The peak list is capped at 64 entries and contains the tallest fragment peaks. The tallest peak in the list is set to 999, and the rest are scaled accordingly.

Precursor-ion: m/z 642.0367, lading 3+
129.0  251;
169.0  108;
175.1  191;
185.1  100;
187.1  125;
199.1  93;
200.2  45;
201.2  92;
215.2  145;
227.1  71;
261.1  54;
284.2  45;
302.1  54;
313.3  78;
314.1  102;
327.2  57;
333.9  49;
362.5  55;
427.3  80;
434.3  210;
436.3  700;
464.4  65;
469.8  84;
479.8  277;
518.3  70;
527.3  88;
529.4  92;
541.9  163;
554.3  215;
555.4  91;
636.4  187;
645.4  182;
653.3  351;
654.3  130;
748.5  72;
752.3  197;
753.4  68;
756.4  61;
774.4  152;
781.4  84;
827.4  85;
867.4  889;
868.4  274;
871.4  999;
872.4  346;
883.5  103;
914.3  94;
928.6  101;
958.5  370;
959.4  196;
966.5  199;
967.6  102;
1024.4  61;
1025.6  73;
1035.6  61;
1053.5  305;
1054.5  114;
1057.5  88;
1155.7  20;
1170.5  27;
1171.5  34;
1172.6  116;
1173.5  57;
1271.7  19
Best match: ANRVLVVDVSPETQLKR
ID confidence: 99%
Mods: none | Elemental formula: C83H146N26O26 | Monoisotopic mass: 1923.0902 Da | Intensity explained: 76% | Backbone bonds with an ion: 9 of 16 | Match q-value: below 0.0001 | Stretches of unproven order: A1-L5, T13-K16
Peak assignments:
129.0  251 = unassigned;
169.0  108 = b2-NH3;
175.1  191 = y1;
185.1  100 = unassigned;
187.1  125 = unassigned;
199.1  93 = unassigned;
200.2  45 = unassigned;
201.2  92 = unassigned;
215.2  145 = unassigned;
227.1  71 = unassigned;
261.1  54 = unassigned;
284.2  45 = unassigned;
302.1  54 = unassigned;
313.3  78 = unassigned;
314.1  102 = a3;
327.2  57 = b6++;
333.9  49 = unassigned;
362.5  55 = unassigned;
427.3  80 = unassigned;
434.3  210 = b8++;
436.3  700 = y7++;
464.4  65 = unassigned;
469.8  84 = unassigned;
479.8  277 = y8++;
518.3  70 = b10-H2O++;
527.3  88 = b10++ or y4-NH3;
529.4  92 = y9++;
541.9  163 = unassigned;
554.3  215 = b5;
555.4  91 = b5 13C;
636.4  187 = y11++;
645.4  182 = y5;
653.3  351 = b6;
654.3  130 = b6 13C;
748.5  72 = unassigned;
752.3  197 = b7;
753.4  68 = b7 13C;
756.4  61 = y6-H2O;
774.4  152 = y6;
781.4  84 = unassigned;
827.4  85 = unassigned;
867.4  889 = b8;
868.4  274 = b8 13C;
871.4  999 = y7;
872.4  346 = y7 13C;
883.5  103 = unassigned;
914.3  94 = unassigned;
928.6  101 = unassigned;
958.5  370 = y8;
959.4  196 = y8 13C;
966.5  199 = b9;
967.6  102 = b9 13C;
1024.4  61 = unassigned;
1025.6  73 = unassigned;
1035.6  61 = b10-H2O;
1053.5  305 = b10;
1054.5  114 = b10 13C;
1057.5  88 = y9;
1155.7  20 = unassigned;
1170.5  27 = unassigned;
1171.5  34 = unassigned;
1172.6  116 = y10;
1173.5  57 = y10 13C;
1271.7  19 = y11

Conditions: enzyme=trypsin. The peptide ions were fragmented by HCD; the mass spectrometer was Orbitrap Fusion. MS2 resolution: low (0.5 m/z tolerance).